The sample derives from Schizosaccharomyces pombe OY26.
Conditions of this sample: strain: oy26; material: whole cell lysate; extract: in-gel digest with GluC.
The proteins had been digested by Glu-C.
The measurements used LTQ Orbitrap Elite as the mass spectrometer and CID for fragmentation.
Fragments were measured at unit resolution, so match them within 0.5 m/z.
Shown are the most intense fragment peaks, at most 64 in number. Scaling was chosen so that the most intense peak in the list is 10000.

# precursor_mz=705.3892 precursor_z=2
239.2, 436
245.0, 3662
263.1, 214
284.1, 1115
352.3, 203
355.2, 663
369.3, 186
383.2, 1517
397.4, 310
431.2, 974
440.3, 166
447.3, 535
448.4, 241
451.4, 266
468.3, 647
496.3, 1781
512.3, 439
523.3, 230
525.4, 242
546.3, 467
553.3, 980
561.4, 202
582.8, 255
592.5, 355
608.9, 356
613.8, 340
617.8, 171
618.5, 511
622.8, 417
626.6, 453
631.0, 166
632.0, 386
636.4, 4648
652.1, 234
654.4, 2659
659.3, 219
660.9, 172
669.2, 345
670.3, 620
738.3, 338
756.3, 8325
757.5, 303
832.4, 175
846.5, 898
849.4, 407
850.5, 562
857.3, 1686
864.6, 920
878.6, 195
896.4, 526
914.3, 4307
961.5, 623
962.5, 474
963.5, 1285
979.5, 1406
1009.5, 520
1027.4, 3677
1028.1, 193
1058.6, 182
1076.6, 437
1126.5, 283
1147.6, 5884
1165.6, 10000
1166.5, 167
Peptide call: GLLVLGTPLDWPE, probability 0.99
Modifications: none
Mass error: +2.6 ppm
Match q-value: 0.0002
Species: Schizosaccharomyces pombe
Precursor neutral mass: 1408.764 Da
Order not shown by the fragments: G1-L3, P12-E13
Labelled peaks:
245.0	y_2
284.1	b_3
355.2	a_4
383.2	b_4
431.2	y_3
468.3	a_5
496.3	b_5
525.4	a_6
546.3	y_4
553.3	b_6
636.4	b_7-H2O
654.4	b_7
659.3	y_5
738.3	y_6-H2O
756.3	y_6
757.5	y_6 iso1
846.5	b_9-H2O
857.3	y_7
864.6	b_9
896.4	y_8-H2O
914.3	y_8
961.5	b_10-H2O
962.5	b_10-H2O iso1
979.5	b_10
1009.5	y_9-H2O
1027.4	y_9
1126.5	y_10
1147.6	b_11-H2O
1165.6	b_11
1166.5	b_11 iso1